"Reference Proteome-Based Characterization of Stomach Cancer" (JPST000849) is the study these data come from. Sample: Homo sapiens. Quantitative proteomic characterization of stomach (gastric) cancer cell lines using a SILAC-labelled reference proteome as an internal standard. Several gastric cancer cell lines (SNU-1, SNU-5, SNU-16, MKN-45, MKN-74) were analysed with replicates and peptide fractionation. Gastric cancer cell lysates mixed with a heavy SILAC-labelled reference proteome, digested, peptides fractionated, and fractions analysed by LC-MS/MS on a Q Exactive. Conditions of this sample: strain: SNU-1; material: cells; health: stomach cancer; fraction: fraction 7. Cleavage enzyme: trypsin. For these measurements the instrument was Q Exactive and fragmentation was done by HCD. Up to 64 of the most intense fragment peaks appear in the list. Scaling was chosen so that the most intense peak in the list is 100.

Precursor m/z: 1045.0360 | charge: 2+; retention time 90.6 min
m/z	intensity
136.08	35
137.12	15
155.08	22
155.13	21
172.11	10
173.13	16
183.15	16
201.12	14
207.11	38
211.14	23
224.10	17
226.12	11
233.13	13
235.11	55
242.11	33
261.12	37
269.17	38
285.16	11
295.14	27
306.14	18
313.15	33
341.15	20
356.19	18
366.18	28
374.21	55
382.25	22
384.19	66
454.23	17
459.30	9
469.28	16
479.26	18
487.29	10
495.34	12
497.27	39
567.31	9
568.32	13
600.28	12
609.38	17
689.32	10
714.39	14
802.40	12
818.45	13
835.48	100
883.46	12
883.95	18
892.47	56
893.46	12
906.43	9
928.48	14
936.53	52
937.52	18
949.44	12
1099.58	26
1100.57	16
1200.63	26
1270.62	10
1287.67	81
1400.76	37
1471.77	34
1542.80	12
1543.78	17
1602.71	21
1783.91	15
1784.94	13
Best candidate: SFAPGSAALSTYTPENLLNK[+8.0142] - confident, 99%
Chemical formula: C87[13C]6H145N21[15N]2O31
Calculated monoisotopic mass: 2088.0619 Da
Share of listed intensity explained: 71%
Backbone bonds with an ion: 15 of 19
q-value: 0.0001
Protein match: Protein LRATD2 (LRATD2, Q96KN1)
Location: 96-115
Organism: Homo sapiens
Peaks accounted for:
y7 835.48
y11 1287.67
int(PGSAA) 384.19
y17++ 892.47
b2 235.11
y8 936.53
int(PGSAAL) 497.27
a2 207.11
y2 269.17
y12 1400.76
Imm-Y 136.08
y13 1471.77
int(APGS) 313.15
int(PGS) 242.11
y9 1099.58
y10 1200.63
y3 382.25
int(PG) 155.08
y1 155.13
int(PEN) 341.15
y17-NH3++ 883.95
b3 306.14
int(PGS-H2O) 224.10
int(PENL) 454.23
y5 609.38
int(LS-CO) 173.13
y1-H2O 137.12
y17 1783.91
int(LS) 201.12
y7-NH3 818.45
b7-H2O 600.28
b9 802.40
y14 1542.80
y4 495.34
y17-H2O++ 883.46
int(APG) 226.12
b8 689.32
y11-NH3 1270.62
int(PENLL) 567.31